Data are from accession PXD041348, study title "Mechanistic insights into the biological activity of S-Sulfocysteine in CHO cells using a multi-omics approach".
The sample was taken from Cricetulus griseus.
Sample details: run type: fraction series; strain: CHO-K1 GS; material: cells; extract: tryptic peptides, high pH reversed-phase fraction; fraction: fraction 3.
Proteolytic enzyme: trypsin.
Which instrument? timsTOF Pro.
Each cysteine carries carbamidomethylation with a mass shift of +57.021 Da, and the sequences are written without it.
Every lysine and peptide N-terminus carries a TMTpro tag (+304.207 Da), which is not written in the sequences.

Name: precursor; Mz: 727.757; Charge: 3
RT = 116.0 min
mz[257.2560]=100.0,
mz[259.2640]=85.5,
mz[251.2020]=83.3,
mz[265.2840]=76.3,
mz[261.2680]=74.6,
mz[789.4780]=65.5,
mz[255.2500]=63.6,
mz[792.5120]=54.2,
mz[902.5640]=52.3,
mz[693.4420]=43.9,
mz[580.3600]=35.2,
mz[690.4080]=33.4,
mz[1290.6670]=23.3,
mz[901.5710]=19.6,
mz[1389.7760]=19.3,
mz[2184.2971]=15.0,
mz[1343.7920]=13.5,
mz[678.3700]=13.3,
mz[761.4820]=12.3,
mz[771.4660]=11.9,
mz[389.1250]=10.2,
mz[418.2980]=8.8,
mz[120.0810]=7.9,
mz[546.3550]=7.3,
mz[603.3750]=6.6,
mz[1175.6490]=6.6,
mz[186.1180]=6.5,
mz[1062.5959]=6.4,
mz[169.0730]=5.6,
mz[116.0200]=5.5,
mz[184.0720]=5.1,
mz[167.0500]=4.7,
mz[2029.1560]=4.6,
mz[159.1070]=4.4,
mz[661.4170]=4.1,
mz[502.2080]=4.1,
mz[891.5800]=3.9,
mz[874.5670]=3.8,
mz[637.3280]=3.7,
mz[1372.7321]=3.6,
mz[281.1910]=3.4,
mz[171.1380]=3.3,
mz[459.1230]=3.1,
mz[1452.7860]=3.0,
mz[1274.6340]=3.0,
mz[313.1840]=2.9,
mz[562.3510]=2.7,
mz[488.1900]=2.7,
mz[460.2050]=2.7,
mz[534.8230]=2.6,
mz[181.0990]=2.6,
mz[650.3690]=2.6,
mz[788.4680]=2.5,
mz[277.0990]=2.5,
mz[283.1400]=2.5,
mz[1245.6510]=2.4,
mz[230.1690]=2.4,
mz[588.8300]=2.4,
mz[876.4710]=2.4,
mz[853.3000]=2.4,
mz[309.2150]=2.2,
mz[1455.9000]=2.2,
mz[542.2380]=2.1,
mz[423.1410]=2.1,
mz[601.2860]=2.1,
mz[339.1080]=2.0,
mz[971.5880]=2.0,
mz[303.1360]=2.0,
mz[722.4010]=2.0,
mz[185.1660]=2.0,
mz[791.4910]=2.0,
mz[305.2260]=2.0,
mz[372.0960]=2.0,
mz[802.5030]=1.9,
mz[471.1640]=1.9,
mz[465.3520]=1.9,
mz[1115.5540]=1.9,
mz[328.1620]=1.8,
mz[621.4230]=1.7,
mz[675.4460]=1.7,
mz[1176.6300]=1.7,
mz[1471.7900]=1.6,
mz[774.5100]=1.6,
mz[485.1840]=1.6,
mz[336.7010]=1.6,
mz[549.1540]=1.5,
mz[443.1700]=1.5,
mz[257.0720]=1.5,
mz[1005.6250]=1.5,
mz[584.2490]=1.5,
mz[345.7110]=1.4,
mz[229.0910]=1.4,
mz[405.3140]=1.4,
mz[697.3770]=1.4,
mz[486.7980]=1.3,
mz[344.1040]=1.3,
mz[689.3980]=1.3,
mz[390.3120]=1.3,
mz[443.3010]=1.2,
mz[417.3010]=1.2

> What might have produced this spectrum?
IQGSVICNNVVIEK
Assignment confidence: 99%

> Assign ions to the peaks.
int(NVV) = 313.1840, int(NNV) = 328.1620, int(CNN) = 389.1250, b1 = 418.2980, int(CNNV) = 488.1900, int(ICNN) = 502.2080, b2 = 546.3550, y2-H2O = 562.3510, y2 = 580.3600, b3 = 603.3750, b4 = 690.4080, y3 = 693.4420, a5 = 761.4820, b5-H2O = 771.4660, y4-H2O = 774.5100, b5 = 789.4780, y4 = 792.5120, a6 = 874.5670, y5 = 891.5800, b6 = 902.5640, y6 = 1005.6250, b7 = 1062.5959, b8 = 1176.6300, b9 = 1290.6670, b10-NH3 = 1372.7321, b11-NH3 = 1471.7900

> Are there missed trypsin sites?
Zero.

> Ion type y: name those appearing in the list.
y2, y3, y4, y5 and y6.